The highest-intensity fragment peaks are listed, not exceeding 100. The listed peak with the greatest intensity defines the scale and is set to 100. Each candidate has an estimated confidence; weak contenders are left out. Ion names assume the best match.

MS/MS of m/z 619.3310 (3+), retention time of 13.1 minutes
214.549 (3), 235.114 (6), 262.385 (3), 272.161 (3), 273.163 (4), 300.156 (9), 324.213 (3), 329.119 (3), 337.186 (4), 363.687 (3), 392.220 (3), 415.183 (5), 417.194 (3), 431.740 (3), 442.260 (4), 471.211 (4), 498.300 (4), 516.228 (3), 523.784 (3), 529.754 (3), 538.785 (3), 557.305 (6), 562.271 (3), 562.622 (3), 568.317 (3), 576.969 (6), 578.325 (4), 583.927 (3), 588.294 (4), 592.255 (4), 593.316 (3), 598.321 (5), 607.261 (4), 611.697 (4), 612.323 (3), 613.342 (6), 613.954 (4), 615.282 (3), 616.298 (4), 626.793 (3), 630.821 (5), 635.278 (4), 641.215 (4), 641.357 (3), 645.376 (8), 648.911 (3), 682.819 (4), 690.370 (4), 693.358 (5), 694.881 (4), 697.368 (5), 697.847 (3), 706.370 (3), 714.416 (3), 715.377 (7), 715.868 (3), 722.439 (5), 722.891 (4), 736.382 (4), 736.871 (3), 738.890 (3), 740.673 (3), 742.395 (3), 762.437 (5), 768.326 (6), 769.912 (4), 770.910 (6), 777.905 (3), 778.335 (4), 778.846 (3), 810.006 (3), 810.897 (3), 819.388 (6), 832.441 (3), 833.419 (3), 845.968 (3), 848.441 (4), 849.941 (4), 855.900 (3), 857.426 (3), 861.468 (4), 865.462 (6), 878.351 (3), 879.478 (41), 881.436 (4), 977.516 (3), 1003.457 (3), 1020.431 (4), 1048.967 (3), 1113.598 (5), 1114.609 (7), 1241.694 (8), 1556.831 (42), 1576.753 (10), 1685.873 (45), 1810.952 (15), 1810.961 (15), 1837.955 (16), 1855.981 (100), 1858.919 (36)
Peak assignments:
498.300,y_4
645.376,y_5 +F
879.478,y_7 +PH
1113.598,y_9 +PH
557.305,y_9++
1241.694,y_10 +K
1556.831,y_13 +DTV
1685.873,y_14 +E
300.156,b_2 +[Carbamidomethyl]-LE
415.183,b_3 +D
516.228,b_4 +T
977.516,b_8
736.382,b_12++
861.468,y_7-H2O
431.740,y_7-NH3++
769.912,y_13-H2O++
363.687,b_6-NH3++
777.905,b_13-H2O++
272.161,a_2
1855.981,precursor
616.298,internal PHPHF
1114.609,y_9 M+1
Call: [Carbamidomethyl]-LEDTVKPHPHFLTHK
ID confidence: likely
Not ruled out: LE[Carbamidomethyl]DTVKPHPHFLTHK - long shot
The doubt is over which residue is modified.
Organism: Mus musculus

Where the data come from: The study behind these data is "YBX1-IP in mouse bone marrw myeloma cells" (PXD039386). organism=Mus musculus. Recorded for this sample: material: bone marrow myeloma cells; treatment: immunoprecipitation with anti-YBX1 antibody; extract: YBX1 immunoprecipitate, in-gel trypsin digest. Proteolysis: trypsin. Spectra were recorded on Q Exactive HF using CID fragmentation.